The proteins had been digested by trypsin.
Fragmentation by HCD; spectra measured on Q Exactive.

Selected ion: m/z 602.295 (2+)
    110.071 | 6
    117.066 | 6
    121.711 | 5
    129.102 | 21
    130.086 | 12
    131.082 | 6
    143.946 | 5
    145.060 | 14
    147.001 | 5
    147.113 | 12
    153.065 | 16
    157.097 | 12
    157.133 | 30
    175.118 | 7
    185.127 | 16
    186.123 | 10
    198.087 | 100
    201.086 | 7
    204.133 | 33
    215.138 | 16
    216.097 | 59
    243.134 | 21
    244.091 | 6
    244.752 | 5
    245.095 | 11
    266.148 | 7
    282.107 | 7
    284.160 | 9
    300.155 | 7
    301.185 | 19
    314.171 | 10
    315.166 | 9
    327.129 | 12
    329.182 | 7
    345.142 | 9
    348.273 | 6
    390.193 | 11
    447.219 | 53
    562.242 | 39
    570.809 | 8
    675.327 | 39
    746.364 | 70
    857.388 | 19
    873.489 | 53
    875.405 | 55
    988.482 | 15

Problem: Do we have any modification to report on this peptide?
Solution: Yes, the following: deamidation on N8.

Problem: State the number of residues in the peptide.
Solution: Length: 13 residues.

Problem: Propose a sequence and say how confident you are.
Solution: GSALEALN[+0.9840]GGEGK
Conf.: 0.99
Other contenders: none in contention

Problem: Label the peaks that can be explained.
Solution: a2 at 117.07, y1-H2O at 129.10, y1-NH3 at 130.09, b2 at 145.06, y1 at 147.11, int(AL-CO) at 157.13, int(AL) at 185.13, y2-H2O at 186.12, b3-H2O at 198.09, int(EA) at 201.09, y2 at 204.13, int(LE-CO) at 215.14, b3 at 216.10, int(LE) at 243.13, int(GGE) at 244.09, int(ALN[+0.9840]) at 300.16, a4 at 301.19, int(ALE) at 314.17, y3-H2O at 315.17, b4 at 329.18, y4 at 390.19, y5 at 447.22, y6 at 562.24, y7 at 675.33, y8 at 746.36, y9-H2O at 857.39, y9 at 875.41, y10 at 988.48

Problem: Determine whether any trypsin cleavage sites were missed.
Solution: Count: 0.

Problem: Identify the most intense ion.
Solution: Peak at m/z 198.087, assigned b3-H2O: the first 3 residues (GSA), charge 1+ after loss of water.

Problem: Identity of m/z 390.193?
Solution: m/z 390.193 = y4; the last 4 residues (GEGK), charge 1+.

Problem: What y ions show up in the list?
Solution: y1, y2, y4, y5, y6, y7, y8, y9 and y10.